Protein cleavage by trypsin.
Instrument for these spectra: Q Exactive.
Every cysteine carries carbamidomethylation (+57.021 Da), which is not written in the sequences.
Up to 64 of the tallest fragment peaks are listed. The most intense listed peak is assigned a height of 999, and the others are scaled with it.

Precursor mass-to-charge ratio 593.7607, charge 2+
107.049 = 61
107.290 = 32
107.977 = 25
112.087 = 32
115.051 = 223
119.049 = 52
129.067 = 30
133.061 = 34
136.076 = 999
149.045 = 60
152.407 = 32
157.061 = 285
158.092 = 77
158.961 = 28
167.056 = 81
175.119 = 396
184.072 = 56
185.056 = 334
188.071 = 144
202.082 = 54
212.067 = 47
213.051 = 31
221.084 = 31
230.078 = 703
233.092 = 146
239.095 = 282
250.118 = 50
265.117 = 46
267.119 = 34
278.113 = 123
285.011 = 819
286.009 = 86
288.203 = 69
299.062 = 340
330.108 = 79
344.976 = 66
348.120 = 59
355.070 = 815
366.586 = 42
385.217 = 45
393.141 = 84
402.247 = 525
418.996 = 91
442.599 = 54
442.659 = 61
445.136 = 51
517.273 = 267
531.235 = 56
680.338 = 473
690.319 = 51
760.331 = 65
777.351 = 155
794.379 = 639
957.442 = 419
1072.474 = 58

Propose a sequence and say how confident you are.
#1 NN[+0.9840]YNYDNLR [fairly confident]
#2 N[+0.9840]NYNYDNLR [doubtful]
The site of the modification is ambiguous.

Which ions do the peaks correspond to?
175.119 -> y1, 288.203 -> y2, 402.247 -> y3, 517.273 -> y4, 680.338 -> y5, 794.379 -> y6, 957.442 -> y7, 1072.474 -> y8, 230.078 -> b2, 393.141 -> b3, 158.092 -> y1-NH3, 385.217 -> y3-NH3, 777.351 -> y6-NH3, 212.067 -> b2-H2O, 213.051 -> b2-NH3, 202.082 -> a2, 250.118 -> internal YN-CO, 278.113 -> internal YN, 112.087 -> imm(R-NH3), 136.076 -> imm(Y)

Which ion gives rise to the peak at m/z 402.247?
The peak at m/z 402.247 is y3: the last 3 residues (NLR), charge 1+.

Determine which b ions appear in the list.
b2 and b3.

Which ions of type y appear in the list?
y1, y2, y3, y4, y5, y6, y7 and y8.

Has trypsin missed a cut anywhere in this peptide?
It has none.